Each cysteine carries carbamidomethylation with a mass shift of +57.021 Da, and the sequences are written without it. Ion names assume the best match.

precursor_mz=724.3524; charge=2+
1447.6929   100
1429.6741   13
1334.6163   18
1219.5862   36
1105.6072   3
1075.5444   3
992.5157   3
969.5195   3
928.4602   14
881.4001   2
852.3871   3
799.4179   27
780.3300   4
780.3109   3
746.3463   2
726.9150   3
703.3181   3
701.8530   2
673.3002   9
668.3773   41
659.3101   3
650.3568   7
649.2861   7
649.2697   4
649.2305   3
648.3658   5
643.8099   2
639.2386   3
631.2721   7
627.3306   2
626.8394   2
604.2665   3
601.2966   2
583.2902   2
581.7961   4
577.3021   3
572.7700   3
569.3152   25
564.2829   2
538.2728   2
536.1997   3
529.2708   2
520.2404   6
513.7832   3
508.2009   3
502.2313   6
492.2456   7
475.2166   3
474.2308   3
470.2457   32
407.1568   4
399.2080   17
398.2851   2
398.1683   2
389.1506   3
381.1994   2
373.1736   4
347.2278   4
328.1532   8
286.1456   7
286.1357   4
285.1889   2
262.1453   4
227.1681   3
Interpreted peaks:
399.21: y(3)
470.25: y(4)
569.32: y(5)
668.38: y(6)
799.42: y(7)
928.46: y(8)
1075.54: y(9)
538.27: y(9)^2+
581.80: y(10)^2+
1219.59: y(11)
1334.62: y(12)
286.14: b(3)
373.17: b(4)
520.24: b(5)
649.29: b(6)
780.33: b(7)
381.20: y(3)-H2O
529.27: y(9)-H2O^2+
601.30: y(11)-H2O^2+
659.31: y(12)-NH3^2+
502.23: b(5)-H2O
631.27: b(6)-H2O
492.25: a(5)
1447.69: precursor
407.16: internal DGSF
Top candidate: LDGSFEMVVAHSR
Reliability: 99%
Modified residues: none
Elemental formula: C62H98N18O20S
Monoisotopic mass: 1446.6925 Da
Mass error: -1.6 ppm
Share of listed intensity explained: 73%
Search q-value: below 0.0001
Order taken from the database: H11-R13

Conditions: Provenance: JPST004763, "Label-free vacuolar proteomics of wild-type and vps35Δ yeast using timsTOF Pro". Material from Saccharomyces cerevisiae was analysed. Conditions of this sample: strain: BY4741; material: isolated vacuoles; genotype: vps35 deletion; time: stationary phase. Proteins were proteolysed with trypsin. The experiment used timsTOF Pro as its mass spectrometer.